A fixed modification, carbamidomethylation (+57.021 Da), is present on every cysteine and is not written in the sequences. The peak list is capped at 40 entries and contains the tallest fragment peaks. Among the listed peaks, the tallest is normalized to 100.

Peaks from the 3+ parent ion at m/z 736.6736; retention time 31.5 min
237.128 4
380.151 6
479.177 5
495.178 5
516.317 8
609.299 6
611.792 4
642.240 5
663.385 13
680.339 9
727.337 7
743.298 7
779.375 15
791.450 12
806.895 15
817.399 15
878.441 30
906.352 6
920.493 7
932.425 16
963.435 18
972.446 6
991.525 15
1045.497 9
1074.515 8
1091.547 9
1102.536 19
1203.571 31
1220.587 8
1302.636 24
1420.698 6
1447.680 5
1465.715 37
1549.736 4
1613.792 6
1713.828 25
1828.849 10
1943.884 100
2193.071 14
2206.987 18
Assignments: 609.299: y5; 680.339: y6; 817.399: y7; 932.425: y8; 1045.497: y9; 1102.536: y10; 1203.571: y11; 1302.636: y12; 1465.715: y13; 806.895: y14++; 1713.828: y15; 1828.849: y16; 1943.884: y17; 972.446: y17++; 380.151: b3; 495.178: b4; 743.298: b6; 906.352: b7; 1447.680: y13-H2O; 963.435: y17-H2O++; 237.128: a2; 479.177: int. DDTF
Rank 1: TYDDTFYVTGLN[Deamidated]HADTAFR (0.99)
Mods: deamidation on N12 | Elemental formula: C99H138N24O34 | Calculated monoisotopic mass: 2206.9807 Da | Precursor error: +8.3 ppm | Cleavages seen: 13 of 18 | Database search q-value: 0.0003 | Observed mass: 2206.999 Da | Residues whose order the peaks leave open: T1-Y2, D15-R19

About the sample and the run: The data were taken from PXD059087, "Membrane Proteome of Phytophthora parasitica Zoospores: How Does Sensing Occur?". The sample was obtained from Phytophthora nicotianae. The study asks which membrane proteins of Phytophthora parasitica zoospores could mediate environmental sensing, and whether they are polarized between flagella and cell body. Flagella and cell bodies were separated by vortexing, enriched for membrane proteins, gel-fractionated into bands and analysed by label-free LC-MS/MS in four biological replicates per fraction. Sample details: material: zoospore flagella membrane fraction; time: zoospore stage; medium: V8 liquid medium, then 2% water agar for 7 days, zoospores released in water; extract: membrane-enriched (Mem-PER), SDS-PAGE gel band in-gel tryptic digest. Proteins were cut into peptides with trypsin. The data come from timsTOF Pro.